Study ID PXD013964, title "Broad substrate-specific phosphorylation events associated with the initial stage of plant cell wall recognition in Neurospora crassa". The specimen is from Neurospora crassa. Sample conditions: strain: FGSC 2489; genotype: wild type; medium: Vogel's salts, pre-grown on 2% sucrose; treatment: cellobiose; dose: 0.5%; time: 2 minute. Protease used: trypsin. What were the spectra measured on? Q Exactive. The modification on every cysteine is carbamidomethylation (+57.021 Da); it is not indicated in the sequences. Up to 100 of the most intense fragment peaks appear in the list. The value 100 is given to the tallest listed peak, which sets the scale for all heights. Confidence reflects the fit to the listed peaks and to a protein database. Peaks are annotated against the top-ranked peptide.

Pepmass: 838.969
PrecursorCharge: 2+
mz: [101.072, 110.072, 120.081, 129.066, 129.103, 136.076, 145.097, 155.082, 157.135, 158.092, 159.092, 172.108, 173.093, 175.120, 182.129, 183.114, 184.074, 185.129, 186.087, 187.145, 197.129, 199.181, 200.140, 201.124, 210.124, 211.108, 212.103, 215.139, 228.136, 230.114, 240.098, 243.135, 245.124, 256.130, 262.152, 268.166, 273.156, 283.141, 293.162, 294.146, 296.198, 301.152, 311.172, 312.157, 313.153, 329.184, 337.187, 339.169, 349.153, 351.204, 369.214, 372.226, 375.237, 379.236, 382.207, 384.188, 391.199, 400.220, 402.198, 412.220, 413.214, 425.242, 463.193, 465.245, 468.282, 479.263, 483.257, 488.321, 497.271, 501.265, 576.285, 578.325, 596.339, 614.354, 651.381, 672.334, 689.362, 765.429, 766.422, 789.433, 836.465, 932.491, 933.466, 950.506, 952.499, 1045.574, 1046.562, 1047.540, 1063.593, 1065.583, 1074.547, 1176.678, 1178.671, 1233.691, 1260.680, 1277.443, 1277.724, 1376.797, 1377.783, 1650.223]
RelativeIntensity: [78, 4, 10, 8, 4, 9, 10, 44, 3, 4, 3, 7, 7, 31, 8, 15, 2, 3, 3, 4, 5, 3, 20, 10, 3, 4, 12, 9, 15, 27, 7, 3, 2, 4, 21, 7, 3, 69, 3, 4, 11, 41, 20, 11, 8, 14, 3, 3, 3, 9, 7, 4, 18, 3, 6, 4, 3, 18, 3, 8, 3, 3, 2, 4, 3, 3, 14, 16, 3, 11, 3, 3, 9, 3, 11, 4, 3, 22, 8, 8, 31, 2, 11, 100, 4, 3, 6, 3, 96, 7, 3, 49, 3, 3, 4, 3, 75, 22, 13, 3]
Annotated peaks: 175.120 is y1 +R, 262.152 is y2 +S, 375.237 is y3 +L, 488.321 is y4 +L, 651.381 is y5 +Y, 765.429 is y6 +N, 836.465 is y7 +A, 950.506 is y8 +N, 1063.593 is y9 +L, 1176.678 is y10 +L, 1277.724 is y11 +T, 1376.797 is y12 +V, 173.093 is b2 +AT, 301.152 is b3 +Q, 400.220 is b4 +V, 501.265 is b5 +T, 614.354 is b6 +L, 158.092 is y1-NH3, 245.124 is y2-NH3, 932.491 is y8-H2O, 1045.574 is y9-H2O, 1046.562 is y9-NH3, 155.082 is b2-H2O, 283.141 is b3-H2O, 382.207 is b4-H2O, 483.257 is b5-H2O, 596.339 is b6-H2O, 145.097 is a2, 273.156 is a3, 372.226 is a4, 183.114 is VT-H2O internal, 186.087 is NA internal, 187.145 is TL-CO internal, 197.129 is TL-H2O internal, 200.140 is QV-CO internal, 201.124 is VT internal, 212.103 is TQ-H2O internal, 215.139 is TL internal, 228.136 is QV internal, 230.114 is TQ internal, 311.172 is TQV-H2O internal, 329.184 is TQV internal, 349.153 is ANY internal, 391.199 is NYL internal, 413.214 is LNAN internal, 463.193 is NANY internal, 101.072 is imm. Q, 136.076 is imm. Y
Peptide call: ATQVTLLNANYLLSR
How sure: high, 99%
Not ruled out: n/a
Formula: C74H125N21O23
Monoisotopic mass: 1675.9257 Da
Intensity explained: 79%
Cleavages seen: 13 of 14
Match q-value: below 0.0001
Protein: Glycine cleavage system P protein (NCU02475, Q7SG89)
Location: 905-919
Precursor neutral mass: 1675.923 Da